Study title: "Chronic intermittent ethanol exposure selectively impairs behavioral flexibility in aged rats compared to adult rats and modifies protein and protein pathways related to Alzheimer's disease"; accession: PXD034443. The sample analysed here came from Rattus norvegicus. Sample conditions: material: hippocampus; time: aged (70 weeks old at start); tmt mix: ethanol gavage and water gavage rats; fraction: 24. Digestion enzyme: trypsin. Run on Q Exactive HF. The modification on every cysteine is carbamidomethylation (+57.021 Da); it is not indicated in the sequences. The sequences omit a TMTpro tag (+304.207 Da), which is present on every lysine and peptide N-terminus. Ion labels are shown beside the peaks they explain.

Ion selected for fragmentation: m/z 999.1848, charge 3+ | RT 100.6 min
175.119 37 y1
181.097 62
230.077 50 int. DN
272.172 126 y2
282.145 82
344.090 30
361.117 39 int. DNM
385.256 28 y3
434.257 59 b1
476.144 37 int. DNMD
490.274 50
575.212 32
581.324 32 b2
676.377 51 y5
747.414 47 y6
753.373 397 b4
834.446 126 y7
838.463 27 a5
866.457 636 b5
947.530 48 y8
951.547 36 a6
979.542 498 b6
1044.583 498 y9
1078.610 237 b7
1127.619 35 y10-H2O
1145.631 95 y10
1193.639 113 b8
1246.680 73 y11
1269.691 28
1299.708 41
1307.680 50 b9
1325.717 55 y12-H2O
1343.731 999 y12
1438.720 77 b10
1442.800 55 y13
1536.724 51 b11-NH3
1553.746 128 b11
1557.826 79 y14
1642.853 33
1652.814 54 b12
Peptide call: EFGDLLVDNMDVPTTPLSAYQIPR
Chance of being right: 0.99
Other possibilities: none
Modifications: only the fixed ones; Theoretical neutral mass: 2994.5333 Da; From protein: GRB2-associated-binding protein 2 (Gab2, Q9EQH1); Protein positions: 302-325; Species: Rattus norvegicus; Observed mass: 2994.533 Da